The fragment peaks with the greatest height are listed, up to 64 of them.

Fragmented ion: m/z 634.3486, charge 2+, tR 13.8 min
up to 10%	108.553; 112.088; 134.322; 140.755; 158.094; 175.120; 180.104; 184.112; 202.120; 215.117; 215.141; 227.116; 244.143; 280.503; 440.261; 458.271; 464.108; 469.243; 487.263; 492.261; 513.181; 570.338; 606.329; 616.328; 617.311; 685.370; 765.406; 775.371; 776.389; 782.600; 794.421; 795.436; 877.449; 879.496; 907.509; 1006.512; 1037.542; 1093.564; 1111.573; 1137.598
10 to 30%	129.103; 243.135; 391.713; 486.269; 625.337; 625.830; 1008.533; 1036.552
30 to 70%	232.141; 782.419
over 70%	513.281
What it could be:
1. LESRPPNIEGR (very strong, 99%)
Elemental formula: C53H90N18O18
Calculated mass: 1266.6680 Da
Precursor mass error: +11.5 ppm
Neutral mass: 1266.683 Da
Order not shown by the fragments: L1-E2, S3-R4, P6-N7
Peaks accounted for:
112.088: imm(R-17)
158.094: y1-17
175.120: y1
215.117: y2-17
215.141: a2
232.141: y2
243.135: b2
244.143: int. SR
391.713: y7(2+)
458.271: a4
469.243: b4-17
486.269: b4
513.281: y9(2+)
625.337: prec-18(2+)
625.830: prec-17(2+)
685.370: y6
782.419: y7
794.421: b7
907.509: b8
1008.533: y9-17
1036.552: b9
1093.564: b10

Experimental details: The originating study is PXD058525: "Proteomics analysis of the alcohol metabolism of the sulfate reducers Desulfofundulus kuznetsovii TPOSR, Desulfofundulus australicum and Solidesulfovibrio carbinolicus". Sample details: material: cells; genotype: wild type; treatment: electron donor: methanol; dose: 20 mM; medium: sulfate basal medium with cobalt and vitamin B12; time: mid-exponential phase. Proteins were subjected to digestion with trypsin. Instrument: Orbitrap Exploris 480; fragmentation: HCD.